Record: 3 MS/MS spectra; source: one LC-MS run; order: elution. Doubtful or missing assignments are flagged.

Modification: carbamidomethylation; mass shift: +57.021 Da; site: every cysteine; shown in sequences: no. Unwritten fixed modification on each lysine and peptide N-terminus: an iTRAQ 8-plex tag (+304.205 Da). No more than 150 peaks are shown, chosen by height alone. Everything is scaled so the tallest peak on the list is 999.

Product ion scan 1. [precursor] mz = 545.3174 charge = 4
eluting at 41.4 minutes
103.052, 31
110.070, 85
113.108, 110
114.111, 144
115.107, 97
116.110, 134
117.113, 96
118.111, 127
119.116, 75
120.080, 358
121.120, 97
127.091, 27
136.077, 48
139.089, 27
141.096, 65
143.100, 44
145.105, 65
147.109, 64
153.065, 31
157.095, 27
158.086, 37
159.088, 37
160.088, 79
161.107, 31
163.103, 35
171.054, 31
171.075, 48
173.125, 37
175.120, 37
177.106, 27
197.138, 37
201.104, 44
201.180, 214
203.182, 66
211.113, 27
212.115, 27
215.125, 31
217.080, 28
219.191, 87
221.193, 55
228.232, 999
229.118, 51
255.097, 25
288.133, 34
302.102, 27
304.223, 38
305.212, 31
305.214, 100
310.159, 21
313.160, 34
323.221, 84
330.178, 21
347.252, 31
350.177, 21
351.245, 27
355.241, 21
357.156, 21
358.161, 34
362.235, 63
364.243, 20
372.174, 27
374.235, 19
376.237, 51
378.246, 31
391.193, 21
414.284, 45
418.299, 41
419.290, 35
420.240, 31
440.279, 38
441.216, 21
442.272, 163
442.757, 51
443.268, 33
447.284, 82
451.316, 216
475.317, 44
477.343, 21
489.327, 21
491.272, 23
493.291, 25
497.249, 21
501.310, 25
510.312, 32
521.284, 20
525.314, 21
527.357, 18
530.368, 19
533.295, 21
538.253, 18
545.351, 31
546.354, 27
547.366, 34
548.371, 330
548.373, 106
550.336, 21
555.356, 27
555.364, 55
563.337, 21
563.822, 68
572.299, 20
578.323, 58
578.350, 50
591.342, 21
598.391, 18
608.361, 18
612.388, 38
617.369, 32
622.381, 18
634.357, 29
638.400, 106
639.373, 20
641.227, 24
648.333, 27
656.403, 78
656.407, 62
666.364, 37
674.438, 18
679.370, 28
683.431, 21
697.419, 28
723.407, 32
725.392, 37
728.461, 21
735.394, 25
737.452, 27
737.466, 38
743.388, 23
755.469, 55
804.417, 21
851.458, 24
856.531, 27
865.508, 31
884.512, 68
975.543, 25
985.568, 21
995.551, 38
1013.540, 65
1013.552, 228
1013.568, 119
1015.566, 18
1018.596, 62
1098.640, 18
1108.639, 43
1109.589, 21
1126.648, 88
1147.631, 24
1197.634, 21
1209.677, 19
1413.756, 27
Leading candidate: LYRRHYTLDASLPLR [favoured]
Observed mass: 2177.240 Da
Fragment assignments: 114.111 reporter | 116.110 reporter | 118.111 reporter | 113.108 reporter | 638.400 y6-H2O | 305.214 whole tag | 115.107 reporter | 121.120 reporter | 117.113 reporter | 110.070 imm(H) | 447.284 b4²⁺ | 119.116 reporter | 884.512 y8 | 656.407 y6 | 442.757 y8²⁺ | 136.077 imm(Y) | 418.299 b1 | 737.466 b3 | 175.120 y1 | 493.291 y9²⁺ | 985.568 y9 | 533.295 y13³⁺ | 639.373 y6-NH3

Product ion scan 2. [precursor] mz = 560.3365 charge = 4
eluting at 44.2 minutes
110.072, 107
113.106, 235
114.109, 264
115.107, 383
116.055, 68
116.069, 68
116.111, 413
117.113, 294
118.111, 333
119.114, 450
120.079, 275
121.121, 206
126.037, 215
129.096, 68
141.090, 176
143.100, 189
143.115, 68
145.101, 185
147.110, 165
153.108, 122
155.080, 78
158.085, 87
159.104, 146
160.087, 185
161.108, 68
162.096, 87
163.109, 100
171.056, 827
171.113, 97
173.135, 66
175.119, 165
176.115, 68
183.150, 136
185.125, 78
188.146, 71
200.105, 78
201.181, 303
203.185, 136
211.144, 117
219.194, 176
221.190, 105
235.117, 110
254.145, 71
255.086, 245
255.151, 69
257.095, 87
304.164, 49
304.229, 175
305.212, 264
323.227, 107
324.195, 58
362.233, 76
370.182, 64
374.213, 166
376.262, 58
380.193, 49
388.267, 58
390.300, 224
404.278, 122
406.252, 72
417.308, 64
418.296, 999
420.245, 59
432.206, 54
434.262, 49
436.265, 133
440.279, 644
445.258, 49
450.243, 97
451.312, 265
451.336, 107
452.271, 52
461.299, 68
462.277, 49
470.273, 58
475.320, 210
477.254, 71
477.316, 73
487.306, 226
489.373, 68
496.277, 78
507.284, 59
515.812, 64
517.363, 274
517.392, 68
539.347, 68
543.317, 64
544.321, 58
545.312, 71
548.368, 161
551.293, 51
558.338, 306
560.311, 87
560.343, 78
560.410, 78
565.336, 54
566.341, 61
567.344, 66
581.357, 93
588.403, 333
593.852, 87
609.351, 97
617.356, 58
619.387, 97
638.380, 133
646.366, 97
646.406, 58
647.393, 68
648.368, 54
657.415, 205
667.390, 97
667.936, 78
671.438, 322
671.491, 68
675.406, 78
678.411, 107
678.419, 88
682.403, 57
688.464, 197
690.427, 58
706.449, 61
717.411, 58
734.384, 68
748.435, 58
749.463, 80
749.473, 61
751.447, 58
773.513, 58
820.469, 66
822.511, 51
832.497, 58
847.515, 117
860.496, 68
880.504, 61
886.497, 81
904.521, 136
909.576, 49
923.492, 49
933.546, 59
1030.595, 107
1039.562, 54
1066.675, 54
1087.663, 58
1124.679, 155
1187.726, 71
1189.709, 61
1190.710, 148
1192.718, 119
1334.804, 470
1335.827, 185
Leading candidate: unassigned
Observed mass: 2237.317 Da

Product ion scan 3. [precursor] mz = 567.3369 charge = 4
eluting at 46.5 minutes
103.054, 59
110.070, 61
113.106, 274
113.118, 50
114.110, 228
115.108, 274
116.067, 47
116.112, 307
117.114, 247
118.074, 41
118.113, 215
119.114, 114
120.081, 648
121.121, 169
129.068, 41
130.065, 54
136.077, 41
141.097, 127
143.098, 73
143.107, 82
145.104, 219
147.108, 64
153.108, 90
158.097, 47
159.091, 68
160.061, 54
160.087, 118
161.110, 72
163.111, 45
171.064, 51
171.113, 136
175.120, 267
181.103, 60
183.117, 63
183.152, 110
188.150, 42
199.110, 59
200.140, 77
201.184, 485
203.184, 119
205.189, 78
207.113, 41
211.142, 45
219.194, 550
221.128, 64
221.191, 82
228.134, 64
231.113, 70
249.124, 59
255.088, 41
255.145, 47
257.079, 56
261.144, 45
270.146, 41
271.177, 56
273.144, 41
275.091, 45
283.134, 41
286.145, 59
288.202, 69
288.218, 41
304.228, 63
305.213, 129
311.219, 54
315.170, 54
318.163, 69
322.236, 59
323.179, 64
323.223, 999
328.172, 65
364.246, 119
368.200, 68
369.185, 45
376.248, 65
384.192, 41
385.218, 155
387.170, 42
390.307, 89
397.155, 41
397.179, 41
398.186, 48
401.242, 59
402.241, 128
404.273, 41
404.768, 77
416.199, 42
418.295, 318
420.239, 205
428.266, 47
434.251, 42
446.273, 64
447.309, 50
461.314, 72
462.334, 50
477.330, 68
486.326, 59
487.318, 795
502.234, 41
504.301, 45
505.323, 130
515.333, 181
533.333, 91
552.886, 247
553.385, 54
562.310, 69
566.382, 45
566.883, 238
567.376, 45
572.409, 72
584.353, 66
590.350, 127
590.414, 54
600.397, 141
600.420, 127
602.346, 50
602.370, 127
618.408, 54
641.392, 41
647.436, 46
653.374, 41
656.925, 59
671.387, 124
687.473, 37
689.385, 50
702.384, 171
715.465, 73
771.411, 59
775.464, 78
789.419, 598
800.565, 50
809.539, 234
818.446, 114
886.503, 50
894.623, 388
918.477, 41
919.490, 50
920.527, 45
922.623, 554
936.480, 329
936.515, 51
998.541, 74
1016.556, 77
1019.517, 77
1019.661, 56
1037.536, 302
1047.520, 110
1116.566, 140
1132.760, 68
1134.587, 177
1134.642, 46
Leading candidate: not identified
Observed mass: 2265.318 Da

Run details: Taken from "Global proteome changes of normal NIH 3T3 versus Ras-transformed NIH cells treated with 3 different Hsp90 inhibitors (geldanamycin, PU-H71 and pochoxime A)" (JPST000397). The sample originates from Mus musculus. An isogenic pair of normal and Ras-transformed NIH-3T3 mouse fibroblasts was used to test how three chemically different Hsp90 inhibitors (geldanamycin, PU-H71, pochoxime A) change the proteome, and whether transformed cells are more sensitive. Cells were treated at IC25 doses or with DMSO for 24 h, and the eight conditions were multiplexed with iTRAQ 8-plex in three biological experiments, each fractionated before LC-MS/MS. The sample: material: cultured fibroblast cells; time: 24 h treatment; medium: DMEM with 10% fetal bovine serum; mixed in run: normal NIH-3T3 and Ras-transformed NIH-3T3 cells treated with vehicle (DMSO), geldanamycin, PU-H71 or pochoxime A. Proteins were proteolysed with trypsin. Acquisition instrument: TripleTOF 5600.